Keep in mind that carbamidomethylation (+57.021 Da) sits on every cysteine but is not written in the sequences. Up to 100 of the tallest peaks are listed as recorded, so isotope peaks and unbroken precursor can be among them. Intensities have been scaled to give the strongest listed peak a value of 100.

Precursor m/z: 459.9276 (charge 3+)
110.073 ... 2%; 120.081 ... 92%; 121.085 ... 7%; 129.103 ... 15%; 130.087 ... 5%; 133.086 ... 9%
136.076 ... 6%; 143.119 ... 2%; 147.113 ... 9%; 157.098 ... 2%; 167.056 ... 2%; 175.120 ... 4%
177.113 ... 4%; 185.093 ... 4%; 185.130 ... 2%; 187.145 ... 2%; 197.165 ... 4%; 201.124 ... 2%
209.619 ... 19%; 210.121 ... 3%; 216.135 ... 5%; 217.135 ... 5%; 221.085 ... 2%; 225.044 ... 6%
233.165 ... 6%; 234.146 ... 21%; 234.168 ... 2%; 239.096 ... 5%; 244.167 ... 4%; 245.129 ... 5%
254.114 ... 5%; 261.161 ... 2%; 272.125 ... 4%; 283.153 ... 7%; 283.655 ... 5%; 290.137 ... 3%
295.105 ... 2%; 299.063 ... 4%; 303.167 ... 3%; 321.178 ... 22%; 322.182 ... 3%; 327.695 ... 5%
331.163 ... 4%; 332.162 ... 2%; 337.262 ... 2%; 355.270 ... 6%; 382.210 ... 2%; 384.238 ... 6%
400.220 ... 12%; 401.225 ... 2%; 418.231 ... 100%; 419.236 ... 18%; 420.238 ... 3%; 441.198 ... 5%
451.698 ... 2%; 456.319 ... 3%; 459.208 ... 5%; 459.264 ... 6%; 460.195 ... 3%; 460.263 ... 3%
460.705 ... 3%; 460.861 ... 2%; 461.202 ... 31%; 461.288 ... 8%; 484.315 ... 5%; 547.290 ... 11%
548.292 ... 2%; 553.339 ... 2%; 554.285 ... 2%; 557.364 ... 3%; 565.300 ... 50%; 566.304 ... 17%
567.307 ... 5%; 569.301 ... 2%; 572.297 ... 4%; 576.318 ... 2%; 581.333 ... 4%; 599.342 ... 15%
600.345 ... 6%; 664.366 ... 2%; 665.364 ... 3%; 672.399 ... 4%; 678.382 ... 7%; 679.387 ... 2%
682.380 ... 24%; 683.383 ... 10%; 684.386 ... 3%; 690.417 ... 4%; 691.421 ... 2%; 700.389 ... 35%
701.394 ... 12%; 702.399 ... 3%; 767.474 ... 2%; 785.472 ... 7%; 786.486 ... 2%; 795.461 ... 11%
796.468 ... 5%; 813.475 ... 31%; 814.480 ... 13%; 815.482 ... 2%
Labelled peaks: 120.081 is F immonium, 121.085 is F immonium iso1, 129.103 is y1-H2O, 130.087 is y1-NH3, 147.113 is y1, 157.098 is int(PS-CO), 185.093 is int(PS), 209.619 is y4++, 210.121 is y4++ iso1, 216.135 is y2-H2O, 217.135 is int(FP-CO), 233.165 is int(LF-CO), 234.146 is y2, 234.168 is int(LF-CO) iso1, 245.129 is int(FP), 254.114 is int(PSS-H2O), 261.161 is int(LF), 272.125 is int(PSS), 283.153 is y5++, 283.655 is y5++ iso1, 303.167 is y3-H2O, 321.178 is y3, 322.182 is y3 iso1, 332.162 is int(FPS), 337.262 is b3-H2O, 355.270 is b3, 400.220 is y4-H2O, 401.225 is y4-H2O iso1, 418.231 is y4, 419.236 is y4 iso1, 420.238 is y4 iso2, 456.319 is a4, 459.208 is int(LEDT), 459.264 is int(TLFP), 460.263 is int(TLFP) iso1, 484.315 is b4, 547.290 is y5-H2O, 548.292 is y5-H2O iso1, 565.300 is y5, 566.304 is y5 iso1, 567.307 is y5 iso2, 581.333 is b5-H2O, 599.342 is b5, 600.345 is b5 iso1, 672.399 is a6, 678.382 is y6, 679.387 is y6 iso1, 682.380 is b6-H2O, 683.383 is b6-H2O iso1, 684.386 is b6-H2O iso2, 700.389 is b6, 701.394 is b6 iso1, 702.399 is b6 iso2, 795.461 is b7-H2O, 796.468 is b7-H2O iso1, 813.475 is b7, 814.480 is b7 iso1, 815.482 is b7 iso2
Call: KLLEDTLFPSSK - 99%
Modified residues: none
Chemical formula: C63H104N14O20
Calculated mass: 1376.7551 Da
Precursor mass error: +4.2 ppm
Intensity explained: 80%
From protein: Chromosome alignment-maintaining phosphoprotein 1 (CHAMP1, Q96JM3)
Residues: 606-617
Species: Homo sapiens
Residues the ladder does not order: K1-L3

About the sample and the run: In terms of species, the sample is from Homo sapiens. The digest was prepared with trypsin. Frag. method: HCD.